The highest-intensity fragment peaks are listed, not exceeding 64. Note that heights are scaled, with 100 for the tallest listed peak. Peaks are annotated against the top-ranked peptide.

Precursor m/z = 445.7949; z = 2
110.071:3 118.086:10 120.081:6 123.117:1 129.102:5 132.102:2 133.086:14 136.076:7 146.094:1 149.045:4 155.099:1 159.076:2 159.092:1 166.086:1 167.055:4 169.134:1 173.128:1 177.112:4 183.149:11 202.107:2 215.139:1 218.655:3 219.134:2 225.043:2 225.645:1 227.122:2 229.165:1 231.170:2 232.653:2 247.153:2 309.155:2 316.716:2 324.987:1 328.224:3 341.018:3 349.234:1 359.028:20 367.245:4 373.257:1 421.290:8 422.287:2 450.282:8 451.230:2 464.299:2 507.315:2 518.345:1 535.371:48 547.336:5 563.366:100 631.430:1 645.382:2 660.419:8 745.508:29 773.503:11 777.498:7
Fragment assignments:
* 118.086 = y1 +V
* 231.170 = y2 +L
* 328.224 = y3 +P
* 777.498 = y7
* 367.245 = b3 +LPR
* 464.299 = b4 +P
* 232.653 = b4 2+
* 563.366 = b5 +V
* 660.419 = b6 +P
* 773.503 = b7 +L
* 349.234 = b3-H2O
* 183.149 = a2
* 535.371 = a5
* 745.508 = a7
* 450.282 = internal-PRPV
* 547.336 = internal-PRPVP
Candidate: LPRPVPLV
Confidence: 0.99
Formula: C43H75N11O9
Monoisotopic mass: 889.5749 Da
Precursor error: +0.4 ppm
Intensity explained: 68%
Order not fixed by the main ion series: P2-R3

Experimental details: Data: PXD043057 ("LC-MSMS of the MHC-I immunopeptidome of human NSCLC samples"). Derived from Homo sapiens. Recorded for this sample: material: lung tumor tissue; clinical group: non-small cell lung carcinoma; extract: MHC class I immunoprecipitation (W6/32), eluted peptides. The samples were not digested with a protease. Instrument for these spectra: orbitrap.